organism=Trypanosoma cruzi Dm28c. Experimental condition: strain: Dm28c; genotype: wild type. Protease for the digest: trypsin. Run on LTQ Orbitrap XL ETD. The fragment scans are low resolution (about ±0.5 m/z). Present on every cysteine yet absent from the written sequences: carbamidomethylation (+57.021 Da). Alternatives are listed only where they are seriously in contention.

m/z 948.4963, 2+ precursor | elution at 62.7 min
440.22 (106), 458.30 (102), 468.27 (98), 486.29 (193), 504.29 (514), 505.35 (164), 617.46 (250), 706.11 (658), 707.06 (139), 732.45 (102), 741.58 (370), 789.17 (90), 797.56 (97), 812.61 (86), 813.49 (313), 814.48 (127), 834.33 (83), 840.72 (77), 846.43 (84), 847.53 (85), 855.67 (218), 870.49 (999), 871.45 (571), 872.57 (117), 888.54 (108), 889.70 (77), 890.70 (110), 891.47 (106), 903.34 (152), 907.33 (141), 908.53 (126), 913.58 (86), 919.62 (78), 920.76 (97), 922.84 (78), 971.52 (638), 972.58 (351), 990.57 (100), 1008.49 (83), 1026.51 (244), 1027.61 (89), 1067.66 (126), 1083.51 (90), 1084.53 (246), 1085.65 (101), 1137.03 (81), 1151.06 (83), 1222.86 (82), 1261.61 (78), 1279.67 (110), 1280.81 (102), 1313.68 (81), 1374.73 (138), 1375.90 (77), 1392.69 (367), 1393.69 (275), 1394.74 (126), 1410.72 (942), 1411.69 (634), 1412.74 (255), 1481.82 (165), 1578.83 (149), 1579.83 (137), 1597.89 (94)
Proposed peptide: SVLDAPNDLTGPVIWGNK
Assignment confidence: high, 99%
PTMs: none
Formula: C85H134N22O27
Calculated monoisotopic mass: 1894.9789 Da
Error: -0.4 ppm
Cleavages seen: 11 of 17
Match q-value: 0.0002
Protein match: Uncharacterized protein (TCDM_08678, V5D7N3)
Species: Trypanosoma cruzi
Measured neutral mass: 1894.978 Da
Order not shown by the fragments: S1-V2, L3-D4, N7-D8, P12-V13, G16-K18
Identified fragments:
440.22 106 unknown
458.30 102 a_5
468.27 98 b_5-18
486.29 193 b_5
504.29 514 y_4
505.35 164 y_4 isotope
617.46 250 y_5
706.11 658 y_13^2
707.06 139 unknown
732.45 102 unknown
741.58 370 y_14^2
789.17 90 unknown
797.56 97 unknown
812.61 86 unknown
813.49 313 y_7
814.48 127 y_7 isotope
834.33 83 unknown
840.72 77 unknown
846.43 84 unknown
847.53 85 unknown
855.67 218 y_16^2
870.49 999 y_8
871.45 571 y_8 isotope
872.57 117 unknown
888.54 108 unknown
889.70 77 unknown
890.70 110 unknown
891.47 106 unknown
903.34 152 unknown
907.33 141 unknown
908.53 126 unknown
913.58 86 unknown
919.62 78 unknown
920.76 97 unknown
922.84 78 unknown
971.52 638 y_9
972.58 351 y_9 isotope
990.57 100 unknown
1008.49 83 b_10-18
1026.51 244 b_10
1027.61 89 b_10 isotope
1067.66 126 unknown
1083.51 90 b_11
1084.53 246 y_10
1085.65 101 y_10 isotope
1137.03 81 unknown
1151.06 83 unknown
1222.86 82 unknown
1261.61 78 b_13-18
1279.67 110 b_13
1280.81 102 b_13 isotope
1313.68 81 y_12
1374.73 138 b_14-18
1375.90 77 b_14-18 isotope
1392.69 367 b_14
1393.69 275 unknown
1394.74 126 unknown
1410.72 942 y_13
1411.69 634 y_13 isotope
1412.74 255 unknown
1481.82 165 y_14
1578.83 149 b_15
1579.83 137 unknown
1597.89 94 unknown